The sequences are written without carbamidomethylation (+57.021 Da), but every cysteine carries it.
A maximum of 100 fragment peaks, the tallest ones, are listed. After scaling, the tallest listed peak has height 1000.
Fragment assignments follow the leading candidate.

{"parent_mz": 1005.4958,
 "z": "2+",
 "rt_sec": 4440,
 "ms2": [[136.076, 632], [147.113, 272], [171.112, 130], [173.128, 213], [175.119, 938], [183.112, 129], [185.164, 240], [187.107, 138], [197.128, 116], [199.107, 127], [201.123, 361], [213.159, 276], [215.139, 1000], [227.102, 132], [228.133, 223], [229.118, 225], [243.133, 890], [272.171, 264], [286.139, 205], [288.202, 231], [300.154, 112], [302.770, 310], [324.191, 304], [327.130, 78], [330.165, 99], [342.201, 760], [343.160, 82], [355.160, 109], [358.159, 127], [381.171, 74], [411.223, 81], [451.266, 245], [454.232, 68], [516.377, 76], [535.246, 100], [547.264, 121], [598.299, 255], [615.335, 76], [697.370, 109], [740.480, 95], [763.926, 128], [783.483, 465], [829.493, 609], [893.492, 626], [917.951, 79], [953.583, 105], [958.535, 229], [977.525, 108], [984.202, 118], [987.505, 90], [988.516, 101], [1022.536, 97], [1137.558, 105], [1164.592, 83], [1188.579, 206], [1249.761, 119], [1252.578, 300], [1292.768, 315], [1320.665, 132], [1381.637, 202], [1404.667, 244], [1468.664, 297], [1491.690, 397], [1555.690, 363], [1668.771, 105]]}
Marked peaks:
  136.076 imm Y
  173.128 int(LS-CO)
  175.119 y1+
  183.112 int(LS-H2O)
  185.164 int(IV-CO)
  197.128 int(PV)
  199.107 int(EP-CO)
  201.123 int(LS)
  213.159 int(IV)
  215.139 a2+
  227.102 int(EP)
  243.133 b2+
  288.202 y2+
  324.191 b3-H2O+
  342.201 b3+
  451.266 y3+
  598.299 y4+
  697.370 y5+
  829.493 y7-CH4SO+
  893.492 y7+
  958.535 y8-CH4SO+
  1022.536 y8+
  1137.558 y9+
  1188.579 y10-CH4SO+
  1252.578 y10+
  1381.637 y11+
  1404.667 y12-CH4SO+
  1468.664 y12+
  1491.690 y13-CH4SO+
  1555.690 y13+
  1668.771 y14+
Peptide: Q[Deamidated]IVLSSEN[Deamidated]DEPVVM[Oxidation]YLR
Est. probability: 0.99
Elemental formula: C87H140N20O32S; Mass error: +5.3 ppm; Backbone bonds with an ion: 14 of 16; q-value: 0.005; Precursor neutral mass: 2008.977 Da; Order not shown by the fragments: Q1-I2, P11-V12

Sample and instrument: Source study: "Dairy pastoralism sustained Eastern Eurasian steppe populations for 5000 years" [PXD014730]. Recorded for this sample: organism: Homo sapiens (ancient); material: dental calculus; extract: demineralized, SP3 protein extraction. Peptides were generated by digestion with trypsin. The mass spectrometer was Q Exactive.